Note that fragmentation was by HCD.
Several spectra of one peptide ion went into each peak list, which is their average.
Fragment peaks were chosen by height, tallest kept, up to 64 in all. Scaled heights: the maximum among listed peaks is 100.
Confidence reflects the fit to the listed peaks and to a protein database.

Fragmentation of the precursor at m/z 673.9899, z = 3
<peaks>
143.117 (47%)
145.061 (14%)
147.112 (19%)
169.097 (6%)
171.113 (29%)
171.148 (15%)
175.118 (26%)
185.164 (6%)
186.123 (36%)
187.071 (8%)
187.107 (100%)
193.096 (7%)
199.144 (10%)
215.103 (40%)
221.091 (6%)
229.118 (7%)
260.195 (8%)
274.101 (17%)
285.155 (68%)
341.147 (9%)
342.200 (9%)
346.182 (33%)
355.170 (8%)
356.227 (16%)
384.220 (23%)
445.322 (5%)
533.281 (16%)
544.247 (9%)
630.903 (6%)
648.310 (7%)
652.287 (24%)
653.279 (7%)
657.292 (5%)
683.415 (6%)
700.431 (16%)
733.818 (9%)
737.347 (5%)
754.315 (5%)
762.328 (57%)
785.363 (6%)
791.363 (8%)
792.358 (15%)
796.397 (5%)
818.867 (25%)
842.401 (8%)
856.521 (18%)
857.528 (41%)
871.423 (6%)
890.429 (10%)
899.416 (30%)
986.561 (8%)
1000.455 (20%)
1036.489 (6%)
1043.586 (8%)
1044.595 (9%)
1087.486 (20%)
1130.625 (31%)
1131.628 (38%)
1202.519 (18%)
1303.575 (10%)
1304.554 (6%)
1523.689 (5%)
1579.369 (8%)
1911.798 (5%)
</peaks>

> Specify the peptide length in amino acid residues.
Length: 19 residues.

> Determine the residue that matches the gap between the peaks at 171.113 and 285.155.
Between the peaks lies a gap of 114.042, matching asparagine (N), for which the residue mass is 114.043.

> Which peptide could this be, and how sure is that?
AVNVIGYTDSTGGHDLNMR
Estimated probability: 99%

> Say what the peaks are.
y1 = 175.118 | y4 = 533.281 | y5 = 648.310 | y6 = 785.363 | y7 = 842.401 | y8 = 899.416 | y9 = 1000.455 | y10 = 1087.486 | y10 2+ = 544.247 | y11 = 1202.519 | y12 = 1303.575 | y12 2+ = 652.287 | y13 2+ = 733.818 | y14 = 1523.689 | y14 2+ = 762.328 | y15 2+ = 818.867 | b2 = 171.113 | b3 = 285.155 | b4 = 384.220 | b16-NH3 2+ = 792.358 | a2 = 143.117 | a4 = 356.227 | int. GY-CO = 193.096 | int. GY = 221.091 | int. DL = 229.118

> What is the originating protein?
Probable lipoprotein YiaD (yiaD, P37665), residues 145 to 163.

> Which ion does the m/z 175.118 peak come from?
mz=175.118; ion=y1; description=the last residue (R), charge 1+

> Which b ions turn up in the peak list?
b2, b3 and b4.

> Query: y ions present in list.
y1, y4, y5, y6, y7, y8, y9, y10, y11, y12, y13, y14 and y15.